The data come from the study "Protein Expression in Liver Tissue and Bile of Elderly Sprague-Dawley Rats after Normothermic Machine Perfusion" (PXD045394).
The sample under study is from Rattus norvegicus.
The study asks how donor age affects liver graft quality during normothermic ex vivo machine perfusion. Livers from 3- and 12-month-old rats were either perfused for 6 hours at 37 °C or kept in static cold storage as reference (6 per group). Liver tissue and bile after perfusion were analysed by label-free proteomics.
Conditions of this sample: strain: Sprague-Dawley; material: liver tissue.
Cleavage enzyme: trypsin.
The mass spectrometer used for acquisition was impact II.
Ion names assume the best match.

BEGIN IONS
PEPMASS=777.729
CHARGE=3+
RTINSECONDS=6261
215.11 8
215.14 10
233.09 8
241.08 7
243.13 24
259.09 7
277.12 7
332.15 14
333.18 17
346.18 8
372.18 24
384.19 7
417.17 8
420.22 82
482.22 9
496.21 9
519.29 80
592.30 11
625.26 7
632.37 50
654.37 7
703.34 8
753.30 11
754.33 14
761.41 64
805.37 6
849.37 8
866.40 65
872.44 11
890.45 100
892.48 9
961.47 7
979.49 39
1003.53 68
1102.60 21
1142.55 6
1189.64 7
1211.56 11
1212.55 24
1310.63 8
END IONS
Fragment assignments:
mz,ion
333.18,y3 +TGR
420.22,y4 +S
519.29,y5 +V
632.37,y6 +L
761.41,y7 +E
890.45,y8 +E
1003.53,y9 +L
1102.60,y10 +V
1189.64,y11 +S
496.21,b4
625.26,b5 +E
866.40,b7 +QL
979.49,b8 +L
1142.55,b9 +Y
215.11,y2-NH3
872.44,y8-H2O
849.37,b7-NH3
961.47,b8-H2O
1211.56,b10-H2O
1212.55,b10-NH3
1310.63,b11-H2O
241.08,int EE-H2O
243.13,int LE
259.09,int EE
372.18,int LEE
Candidates:
- YGFQEQLLYSVLEELVSTGR, 0.99
Modified residues: none
Molecular formula: C106H163N25O34
Calculated monoisotopic mass: 2330.1794 Da
Bond coverage: 13 of 19
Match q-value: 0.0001
Taxon: Rattus norvegicus
Measured neutral mass: 2330.165 Da